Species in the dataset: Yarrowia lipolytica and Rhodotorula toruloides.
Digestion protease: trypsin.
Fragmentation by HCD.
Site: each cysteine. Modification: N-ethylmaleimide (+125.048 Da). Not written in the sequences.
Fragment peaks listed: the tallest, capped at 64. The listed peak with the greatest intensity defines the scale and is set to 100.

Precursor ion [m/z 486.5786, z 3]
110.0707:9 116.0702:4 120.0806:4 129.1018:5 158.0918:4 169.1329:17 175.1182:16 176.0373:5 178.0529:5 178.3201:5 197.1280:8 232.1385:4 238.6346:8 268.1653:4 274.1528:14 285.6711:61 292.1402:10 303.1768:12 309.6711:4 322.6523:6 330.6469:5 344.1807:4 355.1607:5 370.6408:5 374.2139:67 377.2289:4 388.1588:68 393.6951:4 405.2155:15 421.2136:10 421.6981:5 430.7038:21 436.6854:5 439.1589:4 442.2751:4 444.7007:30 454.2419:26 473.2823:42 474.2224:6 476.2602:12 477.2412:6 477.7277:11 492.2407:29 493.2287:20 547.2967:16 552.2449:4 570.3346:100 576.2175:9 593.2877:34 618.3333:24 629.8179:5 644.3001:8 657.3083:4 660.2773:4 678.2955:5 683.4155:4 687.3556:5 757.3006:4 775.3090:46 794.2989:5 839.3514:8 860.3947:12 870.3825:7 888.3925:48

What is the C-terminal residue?
Arginine, symbol R.

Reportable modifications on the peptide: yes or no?
Nope.

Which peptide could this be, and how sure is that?
#1 AQHHGEDLPVAAGR	firm, 99%

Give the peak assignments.
imm. H = 110.0707, y1-NH3 = 158.0918, int(PV-CO) = 169.1329, y1 = 175.1182, int(PV) = 197.1280, y2 = 232.1385, int(PVA) = 268.1653, y6++ = 285.6711, y3 = 303.1768, b6++ = 330.6469, y4 = 374.2139, b7++ = 388.1588, int(HGED) = 439.1589, b8++ = 444.7007, y5 = 473.2823, b4 = 474.2224, b9++ = 493.2287, y6 = 570.3346, y12++ = 629.8179, b6 = 660.2773, y7 = 683.4155, b7-H2O = 757.3006, b7 = 775.3090, a8 = 860.3947, b8-H2O = 870.3825, b8 = 888.3925